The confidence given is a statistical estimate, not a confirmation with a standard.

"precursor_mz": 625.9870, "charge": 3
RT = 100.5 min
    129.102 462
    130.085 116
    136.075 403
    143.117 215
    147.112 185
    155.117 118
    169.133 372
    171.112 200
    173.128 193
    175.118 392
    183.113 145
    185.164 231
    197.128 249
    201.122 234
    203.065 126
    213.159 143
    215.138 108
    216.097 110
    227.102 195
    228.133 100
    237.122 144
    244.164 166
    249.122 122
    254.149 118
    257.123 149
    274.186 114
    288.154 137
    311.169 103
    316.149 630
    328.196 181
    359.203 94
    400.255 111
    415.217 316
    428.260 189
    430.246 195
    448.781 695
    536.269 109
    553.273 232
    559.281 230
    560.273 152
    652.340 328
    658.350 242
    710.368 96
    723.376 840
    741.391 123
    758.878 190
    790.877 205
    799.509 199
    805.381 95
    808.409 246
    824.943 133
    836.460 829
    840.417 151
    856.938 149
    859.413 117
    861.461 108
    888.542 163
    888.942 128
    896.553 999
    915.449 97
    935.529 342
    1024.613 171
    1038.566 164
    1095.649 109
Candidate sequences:
1. VPVFRPM[Oxidation]DLM[Oxidation]VEASPR | confident
Modified residues: oxidation on M7 and oxidation on M10
Formula: C82H134N22O24S2
Monoisotopic mass: 1874.9383 Da
Bonds covered: 8 of 15
From protein: Serine/threonine-protein phosphatase 2A 55 kDa regulatory subunit B alpha isoform (Ppp2r2a, Q6P1F6)
Protein positions: 154-169
Measured neutral mass: 1874.939 Da
Order taken from the database: F4-L9, E12-A13, S14-P15
Explained peaks:
y(1) 175.12
y(3) 359.20
y(5) 559.28
y(6) 658.35
y(7) 805.38
y(13)^2 790.88
y(14)^2 840.42
y(15)^2 888.94
b(2) 197.13
y(7)-64 741.39
y(13)-64^2 758.88
y(14)-64^2 808.41
y(15)-64^2 856.94
a(2) 169.13
Another precursor seems to contribute: GVAGAPPTVTLLR, charge 2, m/z 626.37; its peaks: b(3) 228.13, y(8) 896.55, y(10) 1024.61, y(11) 1095.65

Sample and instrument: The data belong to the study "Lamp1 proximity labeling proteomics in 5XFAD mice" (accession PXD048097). The sample derives from Mus musculus. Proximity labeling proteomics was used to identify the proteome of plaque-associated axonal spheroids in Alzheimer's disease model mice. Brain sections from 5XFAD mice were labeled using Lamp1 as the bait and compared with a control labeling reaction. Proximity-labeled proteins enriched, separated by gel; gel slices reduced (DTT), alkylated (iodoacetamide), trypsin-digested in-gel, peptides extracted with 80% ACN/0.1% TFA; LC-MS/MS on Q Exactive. Recorded for this sample: treatment: proximity labeling with Lamp1 bait. Digestion: trypsin. Note that the data were acquired on Q Exactive with HCD fragmentation.